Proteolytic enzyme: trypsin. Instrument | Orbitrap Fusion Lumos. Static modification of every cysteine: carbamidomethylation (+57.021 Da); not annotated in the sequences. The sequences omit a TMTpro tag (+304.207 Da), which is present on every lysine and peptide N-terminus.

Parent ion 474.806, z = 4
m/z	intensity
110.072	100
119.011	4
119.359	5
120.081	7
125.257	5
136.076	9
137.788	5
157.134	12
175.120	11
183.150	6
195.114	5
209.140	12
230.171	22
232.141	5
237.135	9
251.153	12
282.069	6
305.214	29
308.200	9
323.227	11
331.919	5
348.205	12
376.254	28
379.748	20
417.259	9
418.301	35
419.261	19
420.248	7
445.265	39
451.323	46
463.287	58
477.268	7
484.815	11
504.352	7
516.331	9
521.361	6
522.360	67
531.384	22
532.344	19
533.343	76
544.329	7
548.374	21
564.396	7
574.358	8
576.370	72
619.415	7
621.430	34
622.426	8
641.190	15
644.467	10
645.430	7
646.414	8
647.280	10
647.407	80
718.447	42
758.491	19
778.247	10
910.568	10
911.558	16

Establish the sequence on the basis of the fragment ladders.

With m/z 474.806 and charge 4+, the precursor has a neutral mass of 1895.195 Da.

Beginning at water plus a proton (19.018), read the y ions from the C-terminus:
y1 451.323: +432.305 = K(+304.21)
y2 522.360: +71.037 = A
y3 621.430: +99.070 = V
y4 758.491: +137.061 = H
Remaining mass between the last y ion and MH+: 1137.71 = residues left unassigned

b series, N-terminal residue first, counted from a proton (1.007):
b1 376.254: +375.247 = A with the terminal +304.21
b2 463.287: +87.033 = S
b3 576.370: +113.083 = L/I
b4 647.407: +71.037 = A
b5 718.447: +71.040 = A

Between the cleavages of b 718.447 and y 758.491, by the precursor mass: 420.27 = residues left unassigned

These steps get as far as ASLAA(420.27 Da)HVAK, leaving the gaps open. Any L could be I.

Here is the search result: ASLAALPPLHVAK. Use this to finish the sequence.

420.27 Da is LPPL, whose residues add up to 420.274.
Calculated mass 1895.185 Da; observed 1895.195 Da.

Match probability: 99%
Peak identities: 451.323 = y1, 522.360 = y2, 621.430 = y3, 758.491 = y4, 379.748 = y4++, 484.815 = y6++, 533.343 = y7++, 376.254 = b1, 463.287 = b2, 576.370 = b3, 647.407 = b4, 718.447 = b5, 504.352 = y2-H2O, 910.568 = b7-H2O, 548.374 = a3, 619.415 = a4, 195.114 = int. PP, 209.140 = int. HV-CO, 237.135 = int. HV, 251.153 = int. LH, 308.200 = int. LPP, 348.205 = int. PLH, 544.329 = int. PPLHV, 110.072 = H immonium, 305.214 = intact tag